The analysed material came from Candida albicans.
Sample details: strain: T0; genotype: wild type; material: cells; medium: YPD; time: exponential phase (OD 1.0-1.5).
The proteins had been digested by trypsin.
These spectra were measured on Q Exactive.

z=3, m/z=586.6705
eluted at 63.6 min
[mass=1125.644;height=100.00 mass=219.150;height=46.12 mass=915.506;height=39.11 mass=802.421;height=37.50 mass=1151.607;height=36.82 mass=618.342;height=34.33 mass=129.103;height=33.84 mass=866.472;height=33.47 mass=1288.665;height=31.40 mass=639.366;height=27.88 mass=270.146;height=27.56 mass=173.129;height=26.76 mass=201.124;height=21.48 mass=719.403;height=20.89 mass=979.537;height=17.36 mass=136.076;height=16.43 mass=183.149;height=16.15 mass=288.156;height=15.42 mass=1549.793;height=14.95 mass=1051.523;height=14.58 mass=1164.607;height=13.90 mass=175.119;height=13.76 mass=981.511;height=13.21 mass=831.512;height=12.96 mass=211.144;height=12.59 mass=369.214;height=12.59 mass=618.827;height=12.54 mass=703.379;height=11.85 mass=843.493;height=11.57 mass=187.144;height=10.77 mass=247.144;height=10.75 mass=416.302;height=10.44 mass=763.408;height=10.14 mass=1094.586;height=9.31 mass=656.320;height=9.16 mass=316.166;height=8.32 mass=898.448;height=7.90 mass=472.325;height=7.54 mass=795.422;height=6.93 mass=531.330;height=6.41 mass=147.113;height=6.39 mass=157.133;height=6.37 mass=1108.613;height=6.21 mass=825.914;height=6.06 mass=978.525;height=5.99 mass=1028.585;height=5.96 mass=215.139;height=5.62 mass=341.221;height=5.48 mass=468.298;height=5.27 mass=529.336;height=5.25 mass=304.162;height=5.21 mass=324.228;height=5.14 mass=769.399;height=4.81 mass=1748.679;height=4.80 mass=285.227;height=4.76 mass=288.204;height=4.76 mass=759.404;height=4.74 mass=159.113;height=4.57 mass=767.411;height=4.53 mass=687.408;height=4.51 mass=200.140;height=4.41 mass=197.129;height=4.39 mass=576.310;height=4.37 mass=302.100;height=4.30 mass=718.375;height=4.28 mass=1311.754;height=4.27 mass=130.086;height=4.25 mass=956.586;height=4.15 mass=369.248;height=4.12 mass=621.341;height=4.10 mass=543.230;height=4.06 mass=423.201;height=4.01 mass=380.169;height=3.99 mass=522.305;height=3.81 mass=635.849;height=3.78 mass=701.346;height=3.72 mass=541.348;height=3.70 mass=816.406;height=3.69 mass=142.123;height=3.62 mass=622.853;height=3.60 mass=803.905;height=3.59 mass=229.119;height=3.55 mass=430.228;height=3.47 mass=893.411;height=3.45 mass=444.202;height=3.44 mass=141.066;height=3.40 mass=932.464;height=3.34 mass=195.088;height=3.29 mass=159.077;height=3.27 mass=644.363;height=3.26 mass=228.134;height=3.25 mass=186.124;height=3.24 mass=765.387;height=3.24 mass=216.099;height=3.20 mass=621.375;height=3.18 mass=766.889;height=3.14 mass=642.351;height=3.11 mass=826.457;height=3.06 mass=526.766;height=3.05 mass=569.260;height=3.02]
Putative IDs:
1. FVSISVPILYGNHAIK (confident)
Mods: none
Mass error: +1.2 ppm
Cleavages seen: 9 of 15
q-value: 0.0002
Protein's organism: Candida albicans
Peaks accounted for:
147.113	y1
468.298	y4
639.366	y6
802.421	y7
915.506	y8
1028.585	y9
1125.644	y10
1311.754	y12
247.144	b2
843.493	b8
956.586	b9
129.103	y1-H2O
130.086	y1-NH3
1108.613	y10-NH3
316.166	b3-H2O
219.150	a2
270.146	SIS-H2O internal
288.156	SIS internal
324.228	PIL internal
380.169	GNHA internal
136.076	Imm-Y